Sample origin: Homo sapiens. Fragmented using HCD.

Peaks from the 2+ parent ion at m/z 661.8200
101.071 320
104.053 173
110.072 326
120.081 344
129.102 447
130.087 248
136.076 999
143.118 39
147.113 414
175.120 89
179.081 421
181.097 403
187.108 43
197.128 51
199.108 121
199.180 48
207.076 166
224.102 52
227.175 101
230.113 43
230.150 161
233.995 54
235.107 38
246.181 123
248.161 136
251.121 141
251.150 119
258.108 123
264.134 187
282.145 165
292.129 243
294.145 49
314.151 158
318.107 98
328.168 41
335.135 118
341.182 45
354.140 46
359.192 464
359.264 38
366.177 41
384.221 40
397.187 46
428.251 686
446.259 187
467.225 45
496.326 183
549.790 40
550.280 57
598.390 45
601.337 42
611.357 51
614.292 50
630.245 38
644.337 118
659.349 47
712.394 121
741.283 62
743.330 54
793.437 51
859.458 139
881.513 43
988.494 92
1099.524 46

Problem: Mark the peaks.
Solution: 147.113 [y1 +K]; 246.181 [y2 +V]; 359.264 [y3 +L]; 496.326 [y4 +H]; 611.357 [y5 +D]; 712.394 [y6 +T]; 859.458 [y7 +F]; 988.494 [y8 +E]; 207.076 [b1 +[+43.0058]-Y]; 335.135 [b2 +Q]; 129.102 [y1-H2O]; 130.087 [y1-NH3]; 1099.524 [y9-NH3]; 549.790 [y9-H2O^2]; 550.280 [y9-NH3^2]; 318.107 [b2-NH3]; 179.081 [a1]; 230.113 [QE-CO internal]; 251.150 [HL internal]; 258.108 [QE internal]; 354.140 [TDH internal]; 366.177 [DHL internal]; 467.225 [TDHL internal]; 101.071 [immonium Q]; 110.072 [immonium H]; 120.081 [immonium F]; 136.076 [immonium Y]

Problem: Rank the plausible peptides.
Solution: [+43.0058]-YQEFTDHLVK, probability 99%

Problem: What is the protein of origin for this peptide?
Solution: Small ribosomal subunit protein uS5 (RPS2, P15880), residues 266 to 275.

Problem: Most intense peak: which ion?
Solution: The peak at m/z 136.076 is assigned to immonium Y, which represents the immonium ion of tyrosine.

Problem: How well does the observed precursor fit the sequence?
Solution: The calculated m/z equals 661.8224; accordingly, the error equals -3.6 ppm.

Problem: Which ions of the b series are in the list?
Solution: b1 and b2.